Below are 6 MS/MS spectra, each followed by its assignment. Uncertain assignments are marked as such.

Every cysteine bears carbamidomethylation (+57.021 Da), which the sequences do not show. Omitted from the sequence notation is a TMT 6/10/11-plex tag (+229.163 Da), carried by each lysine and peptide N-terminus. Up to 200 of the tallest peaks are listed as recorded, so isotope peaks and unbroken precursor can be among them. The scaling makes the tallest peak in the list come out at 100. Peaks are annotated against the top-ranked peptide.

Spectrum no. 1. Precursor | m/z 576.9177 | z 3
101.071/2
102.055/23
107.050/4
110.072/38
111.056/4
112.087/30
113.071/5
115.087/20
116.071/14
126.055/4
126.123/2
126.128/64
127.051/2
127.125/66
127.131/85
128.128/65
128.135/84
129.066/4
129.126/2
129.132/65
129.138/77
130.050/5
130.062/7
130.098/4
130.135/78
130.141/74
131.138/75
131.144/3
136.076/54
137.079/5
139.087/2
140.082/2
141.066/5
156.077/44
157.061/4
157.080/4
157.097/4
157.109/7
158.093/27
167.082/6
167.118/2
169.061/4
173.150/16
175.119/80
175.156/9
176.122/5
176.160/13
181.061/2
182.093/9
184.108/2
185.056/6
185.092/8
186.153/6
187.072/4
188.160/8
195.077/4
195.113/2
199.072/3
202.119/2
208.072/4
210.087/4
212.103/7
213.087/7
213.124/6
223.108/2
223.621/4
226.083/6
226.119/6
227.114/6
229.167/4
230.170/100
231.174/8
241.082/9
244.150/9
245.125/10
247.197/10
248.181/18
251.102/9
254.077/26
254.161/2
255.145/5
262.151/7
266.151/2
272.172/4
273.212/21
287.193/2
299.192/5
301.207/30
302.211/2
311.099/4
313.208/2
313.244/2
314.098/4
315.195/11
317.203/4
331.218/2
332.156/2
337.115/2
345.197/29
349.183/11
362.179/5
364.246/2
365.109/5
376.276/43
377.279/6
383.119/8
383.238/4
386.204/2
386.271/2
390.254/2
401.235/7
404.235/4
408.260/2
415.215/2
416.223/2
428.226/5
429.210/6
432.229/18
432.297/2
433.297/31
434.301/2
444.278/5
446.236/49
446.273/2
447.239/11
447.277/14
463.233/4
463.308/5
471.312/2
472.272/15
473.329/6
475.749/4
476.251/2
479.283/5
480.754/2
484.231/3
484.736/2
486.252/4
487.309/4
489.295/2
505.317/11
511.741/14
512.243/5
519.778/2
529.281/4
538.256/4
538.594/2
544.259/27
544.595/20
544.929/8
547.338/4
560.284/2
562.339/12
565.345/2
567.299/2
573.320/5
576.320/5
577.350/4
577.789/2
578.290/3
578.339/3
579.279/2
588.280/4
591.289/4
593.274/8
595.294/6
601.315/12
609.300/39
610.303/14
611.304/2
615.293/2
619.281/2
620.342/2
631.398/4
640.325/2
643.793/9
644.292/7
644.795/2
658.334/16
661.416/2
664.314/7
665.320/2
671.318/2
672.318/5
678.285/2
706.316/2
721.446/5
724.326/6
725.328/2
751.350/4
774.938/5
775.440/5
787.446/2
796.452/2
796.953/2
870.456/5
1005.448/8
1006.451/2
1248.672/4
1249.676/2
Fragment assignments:
m/z 112.087: immonium R-NH3
m/z 126.123: reporter ion
m/z 126.128: reporter ion
m/z 127.125: reporter ion
m/z 127.131: reporter ion
m/z 128.128: reporter ion
m/z 128.135: reporter ion
m/z 129.126: reporter ion
m/z 129.132: reporter ion
m/z 129.138: reporter ion
m/z 130.135: reporter ion
m/z 130.141: reporter ion
m/z 131.138: reporter ion
m/z 131.144: reporter ion
m/z 136.076: immonium Y
m/z 137.079: immonium Y M+1
m/z 157.109: y1-H2O
m/z 158.093: y1-NH3
m/z 175.119: y1
m/z 176.122: y1 M+1
m/z 223.621: y4 2+
m/z 230.170: tag ion
m/z 231.174: tag ion M+1
m/z 245.125: y2-NH3
m/z 262.151: y2
m/z 317.203: a1
m/z 332.156: y3-NH3
m/z 345.197: b1
m/z 349.183: y3
m/z 404.235: a2
m/z 428.226: y4-H2O
m/z 429.210: y4-NH3
m/z 432.229: b2
m/z 446.236: y4
m/z 447.239: y4 M+1
m/z 511.741: b7-H3PO4 2+
m/z 512.243: b7-H3PO4 2+ M+1
m/z 544.259: prec-H3PO4 3+
m/z 544.595: prec-H3PO4 3+ M+1
m/z 544.929: prec-H3PO4 3+ M+2
m/z 567.299: a3
m/z 591.289: y5-H2O
m/z 593.274: b8-H3PO4 2+
m/z 595.294: b3
m/z 609.300: y5
m/z 610.303: y5 M+1
m/z 611.304: y5 M+2
m/z 643.793: y11-H3PO4 2+
m/z 644.292: y11-H3PO4 2+ M+1
m/z 644.795: y11-H3PO4 2+ M+2
m/z 664.314: b4-H2O
m/z 665.320: b4-H2O M+1
m/z 706.316: y6-H2O
m/z 724.326: y6
m/z 725.328: y6 M+1
m/z 751.350: b5-H3PO4
Ranking: {"DSYSS(ph)RDYPSSR": 0.55, "DSYS(ph)SRDYPSSR": 0.45}
Too few site-determining ions to place the modification firmly.

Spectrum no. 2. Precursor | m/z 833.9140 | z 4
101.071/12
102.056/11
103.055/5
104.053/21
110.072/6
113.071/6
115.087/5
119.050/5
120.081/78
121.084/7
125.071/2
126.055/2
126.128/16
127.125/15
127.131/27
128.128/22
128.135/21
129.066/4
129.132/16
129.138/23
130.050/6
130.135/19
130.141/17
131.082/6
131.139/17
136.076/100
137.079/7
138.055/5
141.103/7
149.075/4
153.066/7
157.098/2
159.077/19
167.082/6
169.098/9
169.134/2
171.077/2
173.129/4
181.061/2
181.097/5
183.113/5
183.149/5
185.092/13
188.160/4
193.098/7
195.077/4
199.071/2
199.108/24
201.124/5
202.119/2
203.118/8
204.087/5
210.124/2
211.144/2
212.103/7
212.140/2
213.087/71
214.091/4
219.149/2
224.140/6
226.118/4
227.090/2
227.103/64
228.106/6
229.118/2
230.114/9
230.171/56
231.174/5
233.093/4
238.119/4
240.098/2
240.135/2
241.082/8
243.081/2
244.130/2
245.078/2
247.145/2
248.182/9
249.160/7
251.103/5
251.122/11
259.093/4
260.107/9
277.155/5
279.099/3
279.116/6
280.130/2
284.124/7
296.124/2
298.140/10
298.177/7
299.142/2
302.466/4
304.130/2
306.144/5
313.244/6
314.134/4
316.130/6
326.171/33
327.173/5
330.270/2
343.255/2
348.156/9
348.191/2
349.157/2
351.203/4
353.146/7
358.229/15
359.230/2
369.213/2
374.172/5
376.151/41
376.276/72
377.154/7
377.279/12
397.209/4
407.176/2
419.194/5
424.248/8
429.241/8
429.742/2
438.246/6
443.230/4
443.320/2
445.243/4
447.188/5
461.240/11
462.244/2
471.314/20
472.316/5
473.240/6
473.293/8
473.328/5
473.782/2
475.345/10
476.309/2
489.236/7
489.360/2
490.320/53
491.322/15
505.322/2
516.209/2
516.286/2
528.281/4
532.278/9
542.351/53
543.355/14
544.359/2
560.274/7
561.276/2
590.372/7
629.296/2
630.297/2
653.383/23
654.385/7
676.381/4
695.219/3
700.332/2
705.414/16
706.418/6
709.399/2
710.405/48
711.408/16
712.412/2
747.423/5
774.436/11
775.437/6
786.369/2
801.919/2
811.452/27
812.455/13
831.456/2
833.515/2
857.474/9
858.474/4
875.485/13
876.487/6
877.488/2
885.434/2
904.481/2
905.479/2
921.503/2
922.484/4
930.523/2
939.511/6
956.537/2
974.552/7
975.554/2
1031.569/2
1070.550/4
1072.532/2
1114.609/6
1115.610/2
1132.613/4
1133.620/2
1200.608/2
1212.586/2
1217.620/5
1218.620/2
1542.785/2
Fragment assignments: none
Ranking: no peptide assigned

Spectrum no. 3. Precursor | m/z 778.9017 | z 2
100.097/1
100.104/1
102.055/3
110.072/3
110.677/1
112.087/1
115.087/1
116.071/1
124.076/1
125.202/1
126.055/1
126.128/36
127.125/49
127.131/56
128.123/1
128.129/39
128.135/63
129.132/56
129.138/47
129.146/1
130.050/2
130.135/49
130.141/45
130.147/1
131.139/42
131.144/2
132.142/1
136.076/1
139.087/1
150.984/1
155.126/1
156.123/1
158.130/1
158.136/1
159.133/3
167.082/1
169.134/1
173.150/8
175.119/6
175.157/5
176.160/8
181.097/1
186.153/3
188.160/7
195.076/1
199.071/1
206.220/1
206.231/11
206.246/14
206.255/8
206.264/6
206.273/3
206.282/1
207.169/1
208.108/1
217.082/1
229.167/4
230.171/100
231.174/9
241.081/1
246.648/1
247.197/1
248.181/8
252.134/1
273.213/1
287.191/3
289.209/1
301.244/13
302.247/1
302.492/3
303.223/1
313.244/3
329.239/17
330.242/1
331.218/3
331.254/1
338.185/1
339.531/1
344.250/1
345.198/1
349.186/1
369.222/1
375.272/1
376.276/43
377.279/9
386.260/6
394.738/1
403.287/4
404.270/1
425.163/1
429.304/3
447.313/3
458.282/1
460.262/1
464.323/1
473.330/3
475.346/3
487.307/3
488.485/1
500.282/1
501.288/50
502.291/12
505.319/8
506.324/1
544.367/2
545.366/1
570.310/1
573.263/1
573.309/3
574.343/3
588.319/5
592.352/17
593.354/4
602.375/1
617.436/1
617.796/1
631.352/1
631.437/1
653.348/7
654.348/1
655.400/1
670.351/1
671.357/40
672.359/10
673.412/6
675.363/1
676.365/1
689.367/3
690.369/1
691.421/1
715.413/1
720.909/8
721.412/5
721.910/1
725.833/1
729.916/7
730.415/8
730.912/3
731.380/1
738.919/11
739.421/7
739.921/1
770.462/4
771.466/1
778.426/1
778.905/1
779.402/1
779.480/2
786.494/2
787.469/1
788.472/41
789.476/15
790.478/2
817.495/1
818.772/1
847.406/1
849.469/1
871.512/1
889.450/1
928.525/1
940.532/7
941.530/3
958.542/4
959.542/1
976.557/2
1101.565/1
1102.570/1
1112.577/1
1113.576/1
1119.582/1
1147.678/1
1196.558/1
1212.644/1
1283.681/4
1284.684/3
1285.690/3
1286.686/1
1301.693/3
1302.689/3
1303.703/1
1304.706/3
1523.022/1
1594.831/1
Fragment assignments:
m/z 102.055: immonium E
m/z 126.128: reporter ion
m/z 127.125: reporter ion
m/z 127.131: reporter ion
m/z 128.123: reporter ion
m/z 128.129: reporter ion
m/z 128.135: reporter ion
m/z 129.132: reporter ion
m/z 129.138: reporter ion
m/z 130.135: reporter ion
m/z 130.141: reporter ion
m/z 130.147: reporter ion
m/z 131.139: reporter ion
m/z 131.144: reporter ion
m/z 132.142: reporter ion M+1
m/z 199.071: int SE-H2O
m/z 217.082: int SE
m/z 230.171: tag ion
m/z 231.174: tag ion M+1
m/z 301.244: a1
m/z 302.247: a1 M+1
m/z 329.239: b1
m/z 330.242: b1 M+1
m/z 376.276: y1
m/z 377.279: y1 M+1
m/z 386.260: b2
m/z 394.738: y5 2+
m/z 487.307: y2-H2O
m/z 501.288: b3
m/z 502.291: b3 M+1
m/z 505.319: y2
m/z 506.324: y2 M+1
m/z 570.310: b4-H2O
m/z 574.343: y3-H2O
m/z 588.319: b4
m/z 592.352: y3
m/z 593.354: y3 M+1
m/z 671.357: b5-H3PO4
m/z 672.359: b5-H3PO4 M+1
m/z 673.412: y4-H2O
m/z 691.421: y4
m/z 729.916: prec-H3PO4 2+
m/z 730.415: prec-H3PO4 2+ M+1
m/z 730.912: prec-H3PO4 2+ M+2
m/z 770.462: y5-H2O
m/z 771.466: y5-H2O M+1
m/z 778.905: prec 2+
m/z 779.402: prec 2+ M+1
m/z 788.472: y5
m/z 789.476: y5 M+1
m/z 790.478: y5 M+2
m/z 871.512: y6-H3PO4
m/z 958.542: y7-H3PO4
m/z 959.542: y7-H3PO4 M+1
Ranking: {"VGDST(ph)PVSEK": 0.98}
Species: Homo sapiens

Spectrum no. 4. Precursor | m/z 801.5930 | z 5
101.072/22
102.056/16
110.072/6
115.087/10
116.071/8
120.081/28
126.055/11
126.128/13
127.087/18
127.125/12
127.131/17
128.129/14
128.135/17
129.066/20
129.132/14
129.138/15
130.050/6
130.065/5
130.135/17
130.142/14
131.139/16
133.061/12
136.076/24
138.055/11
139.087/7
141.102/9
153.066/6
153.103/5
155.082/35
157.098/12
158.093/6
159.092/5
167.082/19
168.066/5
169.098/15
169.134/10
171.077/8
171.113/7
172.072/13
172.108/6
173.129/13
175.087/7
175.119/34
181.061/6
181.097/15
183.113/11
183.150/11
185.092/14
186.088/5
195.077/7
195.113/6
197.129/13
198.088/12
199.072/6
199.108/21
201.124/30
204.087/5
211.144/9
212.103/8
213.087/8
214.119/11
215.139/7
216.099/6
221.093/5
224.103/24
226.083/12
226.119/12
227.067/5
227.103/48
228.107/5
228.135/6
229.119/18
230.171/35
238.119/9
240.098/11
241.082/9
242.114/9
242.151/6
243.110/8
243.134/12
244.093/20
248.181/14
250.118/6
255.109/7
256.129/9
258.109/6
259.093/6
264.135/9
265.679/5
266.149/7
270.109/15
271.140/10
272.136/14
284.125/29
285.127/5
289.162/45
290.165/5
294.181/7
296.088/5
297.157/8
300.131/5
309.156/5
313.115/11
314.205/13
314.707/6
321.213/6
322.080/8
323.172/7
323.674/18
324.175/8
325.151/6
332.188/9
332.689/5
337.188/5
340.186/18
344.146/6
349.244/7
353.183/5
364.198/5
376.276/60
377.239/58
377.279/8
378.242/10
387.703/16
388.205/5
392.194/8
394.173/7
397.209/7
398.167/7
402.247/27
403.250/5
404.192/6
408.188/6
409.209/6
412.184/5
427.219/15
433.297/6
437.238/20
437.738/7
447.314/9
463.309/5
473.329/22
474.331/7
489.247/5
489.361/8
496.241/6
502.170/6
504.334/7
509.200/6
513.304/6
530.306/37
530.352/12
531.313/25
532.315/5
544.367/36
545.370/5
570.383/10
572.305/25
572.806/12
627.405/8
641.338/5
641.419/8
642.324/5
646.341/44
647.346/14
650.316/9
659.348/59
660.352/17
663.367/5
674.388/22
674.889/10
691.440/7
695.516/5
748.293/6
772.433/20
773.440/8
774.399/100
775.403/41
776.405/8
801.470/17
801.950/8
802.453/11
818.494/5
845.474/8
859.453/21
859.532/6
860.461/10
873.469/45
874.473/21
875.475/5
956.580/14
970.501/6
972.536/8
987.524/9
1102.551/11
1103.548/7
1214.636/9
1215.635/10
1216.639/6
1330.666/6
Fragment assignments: none
Ranking: no peptide assigned

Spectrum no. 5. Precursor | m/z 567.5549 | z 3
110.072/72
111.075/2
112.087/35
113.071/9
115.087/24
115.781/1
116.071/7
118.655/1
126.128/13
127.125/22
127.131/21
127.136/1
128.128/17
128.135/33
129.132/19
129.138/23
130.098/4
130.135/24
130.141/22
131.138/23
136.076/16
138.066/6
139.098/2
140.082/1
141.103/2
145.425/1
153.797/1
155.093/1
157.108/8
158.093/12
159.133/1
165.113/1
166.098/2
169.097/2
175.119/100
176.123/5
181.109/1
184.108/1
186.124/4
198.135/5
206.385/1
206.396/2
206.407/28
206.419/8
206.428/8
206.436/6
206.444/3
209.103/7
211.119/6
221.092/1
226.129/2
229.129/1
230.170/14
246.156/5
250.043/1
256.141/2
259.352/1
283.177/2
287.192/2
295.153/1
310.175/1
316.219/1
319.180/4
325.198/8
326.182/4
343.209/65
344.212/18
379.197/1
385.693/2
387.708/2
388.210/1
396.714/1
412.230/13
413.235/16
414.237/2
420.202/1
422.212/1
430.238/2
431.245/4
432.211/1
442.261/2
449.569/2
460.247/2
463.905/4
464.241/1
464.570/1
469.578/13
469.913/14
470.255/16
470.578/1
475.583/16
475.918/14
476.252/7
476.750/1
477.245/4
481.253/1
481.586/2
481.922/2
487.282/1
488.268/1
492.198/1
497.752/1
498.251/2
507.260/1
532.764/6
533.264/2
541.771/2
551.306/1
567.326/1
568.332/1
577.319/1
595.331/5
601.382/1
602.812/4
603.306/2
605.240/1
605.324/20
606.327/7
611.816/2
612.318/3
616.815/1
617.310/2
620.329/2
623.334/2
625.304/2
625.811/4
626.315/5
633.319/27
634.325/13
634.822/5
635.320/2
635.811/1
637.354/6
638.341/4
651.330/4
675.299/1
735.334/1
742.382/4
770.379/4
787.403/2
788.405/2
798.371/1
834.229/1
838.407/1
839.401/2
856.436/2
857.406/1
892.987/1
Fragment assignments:
m/z 110.072: immonium H
m/z 111.075: immonium H M+1
m/z 112.087: immonium R-NH3
m/z 126.128: reporter ion
m/z 127.125: reporter ion
m/z 127.131: reporter ion
m/z 127.136: reporter ion
m/z 128.128: reporter ion
m/z 128.135: reporter ion
m/z 129.132: reporter ion
m/z 129.138: reporter ion
m/z 130.135: reporter ion
m/z 130.141: reporter ion
m/z 131.138: reporter ion
m/z 136.076: immonium Y
m/z 141.103: int PA-CO
m/z 157.108: y1-H2O
m/z 158.093: y1-NH3
m/z 169.097: int PA
m/z 175.119: y1
m/z 176.123: y1 M+1
m/z 221.092: int GY
m/z 229.129: y2-NH3
m/z 230.170: tag ion
m/z 246.156: y2
m/z 287.192: b1
m/z 316.219: a2
m/z 325.198: y3-H2O
m/z 326.182: y3-NH3
m/z 343.209: y3
m/z 344.212: y3 M+1
m/z 385.693: b6-H3PO4 2+
m/z 412.230: y4-H3PO4
m/z 413.235: b3-H3PO4
m/z 414.237: b3-H3PO4 M+1
m/z 470.255: b4-H3PO4
m/z 492.198: y4-H2O
m/z 633.319: b5-H3PO4
m/z 634.325: b5-H3PO4 M+1
m/z 635.320: b5-H3PO4 M+2
m/z 735.334: y6-H3PO4
m/z 770.379: b6-H3PO4
Ranking: {"GGS(ph)GYHS(ph)RS(ph)PAR": 0.95}
Species: Homo sapiens

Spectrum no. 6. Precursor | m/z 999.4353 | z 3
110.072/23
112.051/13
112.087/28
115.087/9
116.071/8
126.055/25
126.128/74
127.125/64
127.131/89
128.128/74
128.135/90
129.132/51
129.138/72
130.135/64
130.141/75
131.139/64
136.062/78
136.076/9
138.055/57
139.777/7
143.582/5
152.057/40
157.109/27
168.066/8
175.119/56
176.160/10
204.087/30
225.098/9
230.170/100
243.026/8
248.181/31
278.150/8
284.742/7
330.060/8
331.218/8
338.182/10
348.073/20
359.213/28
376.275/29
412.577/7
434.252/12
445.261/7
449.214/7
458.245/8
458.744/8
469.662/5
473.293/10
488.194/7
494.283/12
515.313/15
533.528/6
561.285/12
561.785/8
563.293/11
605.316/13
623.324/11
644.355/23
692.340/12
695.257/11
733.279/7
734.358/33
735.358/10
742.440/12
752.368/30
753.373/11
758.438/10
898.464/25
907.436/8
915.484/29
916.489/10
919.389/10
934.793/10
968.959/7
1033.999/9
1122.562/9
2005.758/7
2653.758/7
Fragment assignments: none
Ranking: unassigned

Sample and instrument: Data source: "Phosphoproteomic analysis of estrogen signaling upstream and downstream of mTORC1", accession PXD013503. Species: Homo sapiens. Acquired on Q Exactive.